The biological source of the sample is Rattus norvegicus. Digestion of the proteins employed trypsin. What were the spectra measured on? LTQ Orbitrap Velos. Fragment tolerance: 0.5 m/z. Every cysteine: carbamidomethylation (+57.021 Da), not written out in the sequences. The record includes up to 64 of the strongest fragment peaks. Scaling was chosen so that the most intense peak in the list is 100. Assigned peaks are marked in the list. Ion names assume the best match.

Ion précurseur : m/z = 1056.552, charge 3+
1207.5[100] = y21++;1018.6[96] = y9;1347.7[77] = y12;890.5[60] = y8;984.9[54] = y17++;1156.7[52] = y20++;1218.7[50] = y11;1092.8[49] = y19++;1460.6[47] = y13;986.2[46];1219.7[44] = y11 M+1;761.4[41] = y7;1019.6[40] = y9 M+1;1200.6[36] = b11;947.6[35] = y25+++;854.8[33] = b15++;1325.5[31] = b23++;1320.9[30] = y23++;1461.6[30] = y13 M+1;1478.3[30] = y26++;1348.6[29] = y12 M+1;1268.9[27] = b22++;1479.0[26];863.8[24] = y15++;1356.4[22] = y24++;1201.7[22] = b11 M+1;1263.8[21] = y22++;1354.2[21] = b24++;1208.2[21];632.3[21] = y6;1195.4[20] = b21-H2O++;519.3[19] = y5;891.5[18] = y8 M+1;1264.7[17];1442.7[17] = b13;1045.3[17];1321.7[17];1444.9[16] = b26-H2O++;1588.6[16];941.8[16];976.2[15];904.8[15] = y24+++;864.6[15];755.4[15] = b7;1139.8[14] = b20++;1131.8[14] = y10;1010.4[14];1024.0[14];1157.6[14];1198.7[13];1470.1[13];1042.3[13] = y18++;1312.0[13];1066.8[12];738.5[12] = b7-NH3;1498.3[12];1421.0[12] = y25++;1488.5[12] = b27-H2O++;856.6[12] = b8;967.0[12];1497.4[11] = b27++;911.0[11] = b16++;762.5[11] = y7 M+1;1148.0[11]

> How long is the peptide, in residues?
The peptide is 28 residues long.

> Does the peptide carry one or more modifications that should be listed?
No, none to report.

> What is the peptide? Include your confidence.
VIDEANLTKTDLEHQIESLKEELGSLSR, secure, 99%

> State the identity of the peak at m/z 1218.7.
m/z 1218.7 is assigned as y11, that is, the last 11 residues (SLKEELGSLSR), charge 1+.

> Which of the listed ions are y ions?
y5, y6, y7, y8, y9, y10, y11, y12, y13, y15, y17, y18, y19, y20, y21, y22, y23, y24, y25 and y26.